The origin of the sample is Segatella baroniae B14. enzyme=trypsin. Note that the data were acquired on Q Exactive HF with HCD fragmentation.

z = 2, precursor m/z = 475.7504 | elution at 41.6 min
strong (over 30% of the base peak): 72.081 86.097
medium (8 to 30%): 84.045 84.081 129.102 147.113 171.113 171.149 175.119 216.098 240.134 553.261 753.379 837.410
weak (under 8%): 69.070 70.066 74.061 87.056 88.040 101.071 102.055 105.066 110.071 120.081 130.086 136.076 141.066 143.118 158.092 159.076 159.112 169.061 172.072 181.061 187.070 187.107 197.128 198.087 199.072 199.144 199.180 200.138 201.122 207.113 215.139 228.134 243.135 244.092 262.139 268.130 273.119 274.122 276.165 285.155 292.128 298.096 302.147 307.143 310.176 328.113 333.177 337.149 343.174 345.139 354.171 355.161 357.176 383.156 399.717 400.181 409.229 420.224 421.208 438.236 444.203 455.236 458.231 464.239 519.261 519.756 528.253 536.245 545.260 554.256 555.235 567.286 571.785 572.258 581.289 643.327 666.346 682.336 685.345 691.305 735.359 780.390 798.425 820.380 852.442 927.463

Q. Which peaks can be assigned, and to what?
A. 147.113 -> y1 +K, 310.176 -> y2 +Y, 438.236 -> y3 +Q, 553.261 -> y4 +D, 666.346 -> y5 +L, 780.390 -> y6 +N, 837.410 -> y7 +G, 171.113 -> b2 +IG, 285.155 -> b3 +N, 129.102 -> y1-18, 130.086 -> y1-17, 420.224 -> y3-18, 421.208 -> y3-17, 820.380 -> y7-17, 268.130 -> b3-17, 143.118 -> a2, 357.176 -> internal-LDQ, 400.181 -> internal-GNLD, 84.045 -> imm. Q-17, 84.081 -> imm. K-17, 86.097 -> imm. L/I, 87.056 -> imm. N, 88.040 -> imm. D, 101.071 -> imm. Q, 136.076 -> imm. Y

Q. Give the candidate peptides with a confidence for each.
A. IGNLDQYK, 0.99
Further peaks fit a co-eluting peptide: EGVSQELIQHC[+57.0215]K, charge 3, m/z 476.57; its peaks: 187.070 -> b2, 307.143 -> y2, 444.203 -> y3, 572.258 -> y4, 685.345 -> y5, 798.425 -> y6